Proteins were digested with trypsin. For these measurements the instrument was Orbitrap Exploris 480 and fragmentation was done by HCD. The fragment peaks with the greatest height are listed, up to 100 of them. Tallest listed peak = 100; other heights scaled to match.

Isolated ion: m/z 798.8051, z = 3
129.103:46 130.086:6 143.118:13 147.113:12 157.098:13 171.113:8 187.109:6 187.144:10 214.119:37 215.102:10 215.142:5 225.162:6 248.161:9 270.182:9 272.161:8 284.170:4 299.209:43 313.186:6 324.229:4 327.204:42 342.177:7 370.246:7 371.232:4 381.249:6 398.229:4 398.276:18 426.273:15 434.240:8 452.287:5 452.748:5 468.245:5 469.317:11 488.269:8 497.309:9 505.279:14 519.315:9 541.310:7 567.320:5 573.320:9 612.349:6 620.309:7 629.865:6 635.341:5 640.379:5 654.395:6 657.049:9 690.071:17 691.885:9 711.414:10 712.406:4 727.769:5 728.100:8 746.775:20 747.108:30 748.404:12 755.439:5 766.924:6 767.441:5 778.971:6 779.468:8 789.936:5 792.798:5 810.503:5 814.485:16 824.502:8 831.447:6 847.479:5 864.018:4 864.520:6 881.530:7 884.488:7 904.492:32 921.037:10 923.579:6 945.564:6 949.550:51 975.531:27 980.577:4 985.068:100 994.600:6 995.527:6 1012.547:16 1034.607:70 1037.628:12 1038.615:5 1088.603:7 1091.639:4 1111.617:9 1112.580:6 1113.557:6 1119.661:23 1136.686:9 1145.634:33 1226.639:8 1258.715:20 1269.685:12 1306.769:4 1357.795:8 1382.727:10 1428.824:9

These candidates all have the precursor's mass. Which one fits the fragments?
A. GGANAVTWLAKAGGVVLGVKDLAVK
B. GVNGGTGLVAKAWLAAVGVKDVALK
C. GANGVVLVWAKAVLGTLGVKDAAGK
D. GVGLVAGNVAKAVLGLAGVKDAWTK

Candidate D. Per candidate, the matched b and y ions number 1 for A, 3 for B, 1 for C and 37 for D.

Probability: 0.99
Annotated peaks:
mz,ion
129.103,a2
130.086,y1-NH3
143.118,GL-CO internal
147.113,y1
157.098,b2
171.113,GL internal
214.119,b3
248.161,y2
270.182,VGL internal
299.209,a4
327.204,b4
342.177,VAGN internal
370.246,VAKA internal
398.276,a5
426.273,b5
434.240,y3
452.748,y8++
469.317,a6
488.269,y9++
497.309,b6
505.279,y4
519.315,b12++
573.320,y11++
620.309,y5
629.865,y12++
727.769,y22+++
728.100,y22+++ isotope
746.775,y23+++
747.108,y23+++ isotope
748.404,y6
767.441,b9
778.971,y15++
779.468,y15++ isotope
792.798,prec-H2O+++
814.485,y16++
847.479,y7
864.018,y17++
864.520,y17++ isotope
904.492,y8
921.037,y18++
945.564,b21++
949.550,y19++
975.531,y9
985.068,y20++
1034.607,y21++
1037.628,b12
1088.603,y10
1119.661,y23++
1136.686,b13
1145.634,y11
1258.715,y12
1306.769,b15
1357.795,y13
1428.824,y14